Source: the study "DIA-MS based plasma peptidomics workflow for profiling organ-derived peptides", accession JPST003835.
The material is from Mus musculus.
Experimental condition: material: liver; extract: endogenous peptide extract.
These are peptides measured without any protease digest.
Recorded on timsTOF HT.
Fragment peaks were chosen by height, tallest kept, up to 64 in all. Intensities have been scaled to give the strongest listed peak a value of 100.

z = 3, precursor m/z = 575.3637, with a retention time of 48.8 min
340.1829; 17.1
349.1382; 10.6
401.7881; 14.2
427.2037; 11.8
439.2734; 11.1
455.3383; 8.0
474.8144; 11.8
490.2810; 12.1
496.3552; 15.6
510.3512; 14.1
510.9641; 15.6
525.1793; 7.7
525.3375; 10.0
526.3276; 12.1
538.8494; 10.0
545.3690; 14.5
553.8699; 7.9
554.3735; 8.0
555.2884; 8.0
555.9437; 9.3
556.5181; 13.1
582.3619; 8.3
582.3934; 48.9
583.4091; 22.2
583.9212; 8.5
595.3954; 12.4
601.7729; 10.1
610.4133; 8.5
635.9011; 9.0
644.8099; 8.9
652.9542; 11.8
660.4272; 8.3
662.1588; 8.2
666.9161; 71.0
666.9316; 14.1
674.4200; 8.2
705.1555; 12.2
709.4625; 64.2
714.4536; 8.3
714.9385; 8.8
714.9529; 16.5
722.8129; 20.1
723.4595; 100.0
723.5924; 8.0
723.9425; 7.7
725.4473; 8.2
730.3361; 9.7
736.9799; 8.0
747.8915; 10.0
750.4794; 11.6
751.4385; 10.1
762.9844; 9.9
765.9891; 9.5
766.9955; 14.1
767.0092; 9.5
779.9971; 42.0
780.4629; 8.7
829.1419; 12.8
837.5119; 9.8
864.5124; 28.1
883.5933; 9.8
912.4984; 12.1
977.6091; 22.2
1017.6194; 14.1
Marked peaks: 723.4595 -> b14 2+, 666.9161 -> b13 2+, 582.3934 -> b6, 779.9971 -> b15 2+, 510.3512 -> b10 2+, 525.3375 -> internal PKVLS, 714.9385 -> b14-NH3 2+, 714.4536 -> b14-H2O 2+, 554.3735 -> b11 2+ M+1, 553.8699 -> b11 2+
Putative peptide: VALKGIPKVLSPELLF
Confidence in the match: 0.90
Molecular formula: C84H142N18O20; Matched intensity: 32%; Protein's organism: Mus musculus; Observed mass: 1723.069 Da; Order not shown by the fragments: V1-I6, P7-L10, P12-E13